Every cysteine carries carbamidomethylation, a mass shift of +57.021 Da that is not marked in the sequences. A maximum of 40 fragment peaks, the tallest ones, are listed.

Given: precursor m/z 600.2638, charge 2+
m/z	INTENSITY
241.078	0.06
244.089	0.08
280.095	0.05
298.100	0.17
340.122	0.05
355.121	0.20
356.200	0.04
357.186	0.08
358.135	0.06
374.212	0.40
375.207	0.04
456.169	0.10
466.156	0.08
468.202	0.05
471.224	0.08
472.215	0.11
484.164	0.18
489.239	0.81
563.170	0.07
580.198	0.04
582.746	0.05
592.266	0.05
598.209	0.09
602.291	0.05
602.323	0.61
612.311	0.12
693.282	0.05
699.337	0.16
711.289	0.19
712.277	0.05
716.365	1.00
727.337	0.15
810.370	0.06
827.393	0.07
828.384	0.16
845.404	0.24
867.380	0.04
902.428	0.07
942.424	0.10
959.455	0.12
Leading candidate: (pyro)-EEGGENLDQAR - fair, 75% or something unlisted - speculative, 25%
Ion assignments: y3 (374.212), y4 (489.239), y5 (602.323), y6 (716.365), y7 (845.404), y8 (902.428), y9 (959.455), b2 (241.078), b3 (298.100), b4 (355.121), b5 (484.164), b6 (598.209), b7 (711.289), y3-18 (356.200), y3-17 (357.186), y4-18 (471.224), y4-17 (472.215), y6-17 (699.337), y7-18 (827.393), y7-17 (828.384), y9-17 (942.424), b3-18 (280.095), b5-18 (466.156), b6-18 (580.198), b7-18 (693.282), a5 (456.169), EN internal (244.089), GGEN internal (358.135)

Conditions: The specimen is from Homo sapiens. Proteolysis: trypsin. MS/MS acquired on autoflex.